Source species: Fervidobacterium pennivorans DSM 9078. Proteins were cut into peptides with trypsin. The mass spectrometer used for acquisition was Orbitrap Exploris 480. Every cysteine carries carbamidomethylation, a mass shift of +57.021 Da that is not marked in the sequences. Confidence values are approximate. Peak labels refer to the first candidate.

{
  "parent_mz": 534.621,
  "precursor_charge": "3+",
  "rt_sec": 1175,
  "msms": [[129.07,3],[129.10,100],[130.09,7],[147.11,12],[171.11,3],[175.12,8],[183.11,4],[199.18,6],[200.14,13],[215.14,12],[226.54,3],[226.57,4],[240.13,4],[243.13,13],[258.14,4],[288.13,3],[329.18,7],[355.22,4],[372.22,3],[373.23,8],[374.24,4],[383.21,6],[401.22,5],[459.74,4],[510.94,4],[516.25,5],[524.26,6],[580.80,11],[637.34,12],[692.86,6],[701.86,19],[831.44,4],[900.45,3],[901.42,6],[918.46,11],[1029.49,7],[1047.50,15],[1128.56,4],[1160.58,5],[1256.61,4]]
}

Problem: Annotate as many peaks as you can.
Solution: 147.11 is y1 +K | 374.24 is y3 +VQ | 831.44 is y7 | 918.46 is y8 +S | 459.74 is y8²⁺ | 1047.50 is y9 +E | 524.26 is y9²⁺ | 1160.58 is y10 +I | 580.80 is y10²⁺ | 637.34 is y11²⁺ +L | 701.86 is y12²⁺ +E | 510.94 is y13³⁺ +K | 200.14 is b2 +AK | 329.18 is b3 +E | 129.10 is y1-H2O | 130.09 is y1-NH3 | 258.14 is y2-NH3 | 900.45 is y8-H2O | 1029.49 is y9-H2O | 692.86 is y12-H2O²⁺ | 183.11 is b2-NH3 | 215.14 is int(EL-CO) | 243.13 is int(EL)

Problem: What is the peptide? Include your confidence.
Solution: AKELIESGERDVQK
Estimated probability: 99%
Other contenders: none in contention